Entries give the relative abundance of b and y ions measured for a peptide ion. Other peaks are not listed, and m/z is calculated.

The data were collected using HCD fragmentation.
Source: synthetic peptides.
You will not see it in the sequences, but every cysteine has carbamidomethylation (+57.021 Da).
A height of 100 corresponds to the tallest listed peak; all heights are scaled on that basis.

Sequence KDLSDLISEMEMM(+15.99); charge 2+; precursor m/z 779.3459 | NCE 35
166.053 100.0 <y1>; 244.129 5.7 <b2>; 297.094 71.0 <y2>; 357.213 7.2 <b3>
393.224 1.0 <b7^2+>; 426.136 3.5 <y3>; 436.740 0.5 <b8^2+>; 444.245 3.5 <b4>
501.261 0.4 <b9^2+>; 557.177 5.8 <y4>; 559.272 11.1 <b5>; 672.356 16.9 <b6>
686.219 0.6 <y5>; 773.251 2.6 <y6>; 785.440 20.2 <b7>; 872.472 3.3 <b8>
1001.515 9.5 <b9>; 1132.555 5.1 <b10>; 1261.598 7.4 <b11>; 1392.639 1.0 <b12>

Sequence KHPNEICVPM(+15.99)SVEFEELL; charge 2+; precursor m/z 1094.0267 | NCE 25
266.161 9.6 <b2>; 503.271 3.3 <y4>; 606.299 3.4 <b5>; 650.340 3.6 <y5>
704.839 3.1 <b12^2+>; 719.383 10.0 <b6>; 769.361 12.8 <b13^2+>; 779.382 3.5 <y6>
842.895 12.0 <b14^2+>; 879.414 7.1 <b7>; 907.416 32.7 <b15^2+>; 971.937 81.7 <b16^2+>
978.483 69.8 <b8>; 1028.479 100.0 <b17^2+>; 1075.535 10.0 <b9>; 1209.571 29.4 <y10>
1222.571 4.0 <b10>; 1408.671 3.9 <b12>

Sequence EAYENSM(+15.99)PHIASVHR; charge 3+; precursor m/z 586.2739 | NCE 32
175.119 26.3 <y1>; 201.087 25.7 <b2>; 312.178 9.5 <y2>; 364.150 4.3 <b3>
410.233 22.4 <y7^2+>; 411.246 4.5 <y3>; 458.759 65.6 <y8^2+>; 498.278 17.7 <y4>
532.277 14.5 <y9^2+>; 569.315 67.7 <y5>; 575.793 39.9 <y10^2+>; 632.814 85.2 <y11^2+>
682.399 39.1 <y6>; 697.336 66.4 <y12^2+>; 778.867 33.9 <y13^2+>; 819.458 15.3 <y7>
916.511 100.0 <y8>

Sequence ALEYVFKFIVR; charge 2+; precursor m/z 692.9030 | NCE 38
175.119 29.2 <y1>; 185.128 66.2 <b2>; 274.187 6.9 <y2>; 314.171 42.1 <b3>
331.721 1.9 <y5^2+>; 387.271 7.7 <y3>; 405.255 5.8 <y6^2+>; 454.789 4.2 <y7^2+>
477.234 8.1 <b4>; 534.340 37.8 <y4>; 536.321 10.7 <y8^2+>; 576.303 1.4 <b5>
600.842 4.9 <y9^2+>; 657.384 1.8 <y10^2+>; 662.435 38.7 <y5>; 809.503 100.0 <y6>
908.572 55.1 <y7>; 1071.635 41.8 <y8>; 1200.678 35.2 <y9>

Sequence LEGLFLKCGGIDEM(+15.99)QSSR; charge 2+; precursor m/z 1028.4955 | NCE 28
175.119 13.2 <y1>; 243.134 15.3 <b2>; 262.151 9.2 <y2>; 300.155 47.5 <b3>
349.183 14.9 <y3>; 413.239 19.0 <b4>; 477.242 11.3 <y4>; 560.308 55.5 <b5>
624.277 15.6 <y5>; 673.392 43.9 <b6>; 692.303 23.4 <y12^2+>; 716.861 3.6 <b13^2+>
748.845 22.5 <y13^2+>; 753.320 57.1 <y6>; 790.378 5.3 <b14^2+>; 801.487 26.8 <b7>
822.379 29.1 <y14^2+>; 868.346 29.0 <y7>; 878.921 4.2 <y15^2+>; 907.432 75.0 <y16^2+>
961.518 29.4 <b8>; 971.953 6.0 <y17^2+>; 981.431 5.0 <y8>; 1018.539 14.0 <b9>
1038.452 17.7 <y9>; 1095.474 67.2 <y10>; 1188.645 11.0 <b11>; 1255.504 100.0 <y11>
1303.672 22.6 <b12>; 1383.599 43.2 <y12>; 1432.714 11.0 <b13>; 1496.683 16.1 <y13>
1643.752 5.0 <y14>

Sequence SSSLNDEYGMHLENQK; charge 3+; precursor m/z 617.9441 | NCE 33
147.113 25.6 <y1>; 175.071 59.7 <b2>; 262.103 14.0 <b3>; 275.171 11.2 <y2>
375.187 5.2 <b4>; 384.704 14.0 <y6^2+>; 389.214 29.8 <y3>; 450.224 3.3 <y7^2+>
478.735 20.2 <y8^2+>; 518.257 33.2 <y4>; 560.266 42.3 <y9^2+>; 624.788 26.6 <y10^2+>
631.341 37.5 <y5>; 682.301 49.5 <y11^2+>; 739.322 100.0 <y12^2+>; 768.400 39.6 <y6>
795.865 27.6 <y13^2+>; 839.380 28.1 <y14^2+>; 882.896 3.7 <y15^2+>; 899.440 14.8 <y7>
956.462 48.4 <y8>; 1119.525 36.3 <y9>; 1248.568 6.4 <y10>; 1363.595 9.2 <y11>